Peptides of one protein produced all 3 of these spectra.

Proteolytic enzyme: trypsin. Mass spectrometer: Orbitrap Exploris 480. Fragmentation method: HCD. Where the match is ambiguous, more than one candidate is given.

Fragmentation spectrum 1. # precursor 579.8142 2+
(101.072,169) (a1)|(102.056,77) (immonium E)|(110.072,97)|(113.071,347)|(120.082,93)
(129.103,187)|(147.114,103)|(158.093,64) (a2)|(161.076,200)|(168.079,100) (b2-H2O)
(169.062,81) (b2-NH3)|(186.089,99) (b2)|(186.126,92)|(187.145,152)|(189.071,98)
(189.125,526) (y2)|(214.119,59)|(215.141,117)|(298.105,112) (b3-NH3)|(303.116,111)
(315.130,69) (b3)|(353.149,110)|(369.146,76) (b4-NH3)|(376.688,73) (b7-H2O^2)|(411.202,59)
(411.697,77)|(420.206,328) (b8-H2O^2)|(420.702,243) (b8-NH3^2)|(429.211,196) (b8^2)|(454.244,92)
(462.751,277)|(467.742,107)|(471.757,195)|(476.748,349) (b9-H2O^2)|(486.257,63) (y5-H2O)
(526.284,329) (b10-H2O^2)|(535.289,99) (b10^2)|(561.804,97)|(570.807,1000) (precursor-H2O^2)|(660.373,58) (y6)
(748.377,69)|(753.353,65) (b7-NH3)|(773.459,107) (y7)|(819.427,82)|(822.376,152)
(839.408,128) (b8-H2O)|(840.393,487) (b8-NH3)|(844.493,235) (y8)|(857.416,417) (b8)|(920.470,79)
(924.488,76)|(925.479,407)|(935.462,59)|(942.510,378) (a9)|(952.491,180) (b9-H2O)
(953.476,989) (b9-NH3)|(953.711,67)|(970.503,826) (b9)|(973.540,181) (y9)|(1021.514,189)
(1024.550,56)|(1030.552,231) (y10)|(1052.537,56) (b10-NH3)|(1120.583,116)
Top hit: QGEALRDSIVA (confidence 0.99)

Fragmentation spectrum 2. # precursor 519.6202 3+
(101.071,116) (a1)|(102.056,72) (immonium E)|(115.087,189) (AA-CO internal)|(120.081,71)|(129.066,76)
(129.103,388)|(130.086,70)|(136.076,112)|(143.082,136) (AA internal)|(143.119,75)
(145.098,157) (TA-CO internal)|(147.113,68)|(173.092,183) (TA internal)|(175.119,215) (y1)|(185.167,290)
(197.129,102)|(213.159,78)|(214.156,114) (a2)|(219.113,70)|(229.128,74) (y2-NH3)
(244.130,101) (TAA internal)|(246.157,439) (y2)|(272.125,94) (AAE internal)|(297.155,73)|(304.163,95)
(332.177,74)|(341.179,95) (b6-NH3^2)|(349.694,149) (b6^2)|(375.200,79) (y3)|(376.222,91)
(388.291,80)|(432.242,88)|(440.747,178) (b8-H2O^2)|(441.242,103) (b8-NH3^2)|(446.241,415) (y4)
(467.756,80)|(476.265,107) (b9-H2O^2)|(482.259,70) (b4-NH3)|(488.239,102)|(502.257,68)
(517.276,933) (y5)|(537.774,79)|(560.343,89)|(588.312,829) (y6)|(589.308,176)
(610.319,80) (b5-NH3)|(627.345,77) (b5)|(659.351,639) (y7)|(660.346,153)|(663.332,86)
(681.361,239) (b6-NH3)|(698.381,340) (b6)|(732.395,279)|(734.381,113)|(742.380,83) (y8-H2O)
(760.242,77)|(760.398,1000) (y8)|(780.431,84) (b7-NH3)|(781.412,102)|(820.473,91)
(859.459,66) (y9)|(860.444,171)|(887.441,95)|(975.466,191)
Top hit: QIKEQAVTAAAAEAR (confidence 0.99)

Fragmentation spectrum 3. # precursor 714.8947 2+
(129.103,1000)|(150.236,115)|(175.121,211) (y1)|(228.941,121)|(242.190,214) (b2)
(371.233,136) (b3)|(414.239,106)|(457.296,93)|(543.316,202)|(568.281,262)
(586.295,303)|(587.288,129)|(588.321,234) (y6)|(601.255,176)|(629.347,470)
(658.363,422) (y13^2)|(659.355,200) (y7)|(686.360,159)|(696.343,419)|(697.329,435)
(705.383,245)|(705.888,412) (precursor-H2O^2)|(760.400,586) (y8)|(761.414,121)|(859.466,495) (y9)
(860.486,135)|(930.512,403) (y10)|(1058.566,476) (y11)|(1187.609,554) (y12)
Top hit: IKEQAVTAAAAEAR (confidence 0.99)

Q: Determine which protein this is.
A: ATP synthase subunit b (atpF, A0A4P6HP38, Solidesulfovibrio carbinolicus).

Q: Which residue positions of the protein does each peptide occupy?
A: QGEALRDSIVA (114-124), QIKEQAVTAAAAEAR (132-146), IKEQAVTAAAAEAR (133-146).

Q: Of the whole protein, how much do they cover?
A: Coverage by residue: 26 of 191 (14%).